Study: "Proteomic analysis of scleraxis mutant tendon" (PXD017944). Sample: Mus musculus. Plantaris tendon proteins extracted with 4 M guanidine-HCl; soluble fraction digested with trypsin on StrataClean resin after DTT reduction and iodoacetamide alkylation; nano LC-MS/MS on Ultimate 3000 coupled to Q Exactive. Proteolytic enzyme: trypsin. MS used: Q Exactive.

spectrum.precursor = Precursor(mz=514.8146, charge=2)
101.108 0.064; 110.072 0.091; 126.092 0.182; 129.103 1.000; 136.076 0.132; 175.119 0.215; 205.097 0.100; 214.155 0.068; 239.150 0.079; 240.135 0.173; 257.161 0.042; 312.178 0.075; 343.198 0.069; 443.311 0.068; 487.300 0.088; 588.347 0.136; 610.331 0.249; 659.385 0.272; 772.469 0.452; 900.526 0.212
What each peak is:
101.11 → a1
175.12 → y1
239.15 → b2-H2O
240.14 → b2-NH3
257.16 → b2
772.47 → y6
900.53 → y7
Best match: KQVQKLER, 0.90
Mods: none | Molecular formula: C44H81N15O13 | Theoretical neutral mass: 1027.6138 Da | Precursor mass error: +0.8 ppm | Bonds covered: 3 of 7 | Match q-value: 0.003 | Precursor neutral mass: 1027.615 Da | Residues the ladder does not order: V3-E7